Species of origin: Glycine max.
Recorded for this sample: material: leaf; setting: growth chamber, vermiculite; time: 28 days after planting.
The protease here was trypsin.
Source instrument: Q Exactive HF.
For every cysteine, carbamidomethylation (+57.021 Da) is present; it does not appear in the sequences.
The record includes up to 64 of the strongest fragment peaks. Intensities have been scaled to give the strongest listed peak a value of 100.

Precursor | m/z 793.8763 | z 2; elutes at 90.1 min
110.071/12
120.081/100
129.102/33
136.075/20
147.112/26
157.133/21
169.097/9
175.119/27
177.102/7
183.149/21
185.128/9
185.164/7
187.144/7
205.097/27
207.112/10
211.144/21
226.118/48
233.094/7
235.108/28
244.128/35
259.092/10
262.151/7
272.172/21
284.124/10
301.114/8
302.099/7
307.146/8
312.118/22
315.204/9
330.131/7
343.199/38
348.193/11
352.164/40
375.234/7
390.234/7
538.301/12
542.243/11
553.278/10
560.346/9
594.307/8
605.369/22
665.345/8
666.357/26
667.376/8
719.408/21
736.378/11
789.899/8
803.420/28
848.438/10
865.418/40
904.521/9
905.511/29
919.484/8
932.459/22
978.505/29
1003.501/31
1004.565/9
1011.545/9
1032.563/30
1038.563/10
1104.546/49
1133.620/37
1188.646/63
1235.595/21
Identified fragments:
m/z 175.119: y1
m/z 262.151: y2
m/z 375.234: y3
m/z 538.301: y4
m/z 666.357: y5
m/z 803.420: y6
m/z 932.459: y7
m/z 1003.501: y8
m/z 1104.546: y9
m/z 1235.595: y10
m/z 205.097: b2
m/z 352.164: b3
m/z 177.102: a2
m/z 110.071: immonium H
m/z 120.081: immonium F
m/z 136.075: immonium Y
First choice: FGFMTAEHQYISR (0.99)
Mods: none
Molecular formula: C72H103N19O20S
Theoretical neutral mass: 1585.7347 Da
Error: +2.1 ppm
Share of listed intensity explained: 34%
Backbone bonds with an ion: 11 of 12
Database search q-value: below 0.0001
Precursor neutral mass: 1585.738 Da